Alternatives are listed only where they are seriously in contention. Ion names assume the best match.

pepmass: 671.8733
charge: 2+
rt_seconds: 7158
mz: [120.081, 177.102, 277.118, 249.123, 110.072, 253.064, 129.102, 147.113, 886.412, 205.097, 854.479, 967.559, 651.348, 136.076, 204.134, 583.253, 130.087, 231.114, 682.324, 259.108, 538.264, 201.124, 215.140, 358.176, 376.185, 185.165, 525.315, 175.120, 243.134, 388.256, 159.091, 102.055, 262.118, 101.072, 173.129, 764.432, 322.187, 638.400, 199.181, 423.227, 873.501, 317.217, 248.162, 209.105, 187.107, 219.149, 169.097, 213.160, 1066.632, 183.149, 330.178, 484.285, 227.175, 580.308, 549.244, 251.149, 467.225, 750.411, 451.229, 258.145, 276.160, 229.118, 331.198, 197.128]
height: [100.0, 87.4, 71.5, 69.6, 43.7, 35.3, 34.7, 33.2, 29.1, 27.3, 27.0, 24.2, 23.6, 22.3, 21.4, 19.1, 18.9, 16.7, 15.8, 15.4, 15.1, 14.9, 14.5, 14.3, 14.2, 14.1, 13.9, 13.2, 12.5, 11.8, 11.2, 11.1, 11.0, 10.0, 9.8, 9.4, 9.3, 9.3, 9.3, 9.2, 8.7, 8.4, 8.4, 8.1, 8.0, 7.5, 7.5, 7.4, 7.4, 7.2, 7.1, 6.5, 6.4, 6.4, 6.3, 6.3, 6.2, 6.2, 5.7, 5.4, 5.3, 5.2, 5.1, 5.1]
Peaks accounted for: y1 +K (147.113) | y2 +G (204.134) | y3 +I (317.217) | y4 +A (388.256) | y5 +H (525.315) | y6 +L (638.400) | y8 +SE (854.479) | y9 +L (967.559) | y9^2+ (484.285) | y10 +V (1066.632) | b2 +EF (277.118) | b3 +V (376.185) | y1-H2O (129.102) | y1-NH3 (130.087) | y2-NH3 (187.107) | y7-NH3 (750.411) | b2-H2O (259.108) | b3-H2O (358.176) | a1 (102.055) | a2 (249.123) | internal LS-CO (173.129) | internal VL-CO (185.165) | internal LS (201.124) | internal HA (209.105) | internal VL (213.160) | internal EL-CO (215.140) | internal EL (243.134) | internal LH (251.149) | internal LHA (322.187) | internal ELHA (451.229) | internal SELH (467.225) | immonium H (110.072) | immonium F (120.081)
Sequence: EFVLSELHAIGK (very high, 99%)
Chemical formula: C62H99N15O18 | Calculated mass: 1341.7293 Da | Intensity explained: 60% | Organism: Caenorhabditis elegans | Residues whose order the peaks leave open: E1-F2, S5-E6

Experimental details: Species in the dataset: Caenorhabditis elegans and Homo sapiens. The digesting enzyme was trypsin. Fragmentation: HCD; instrument: Q Exactive HF.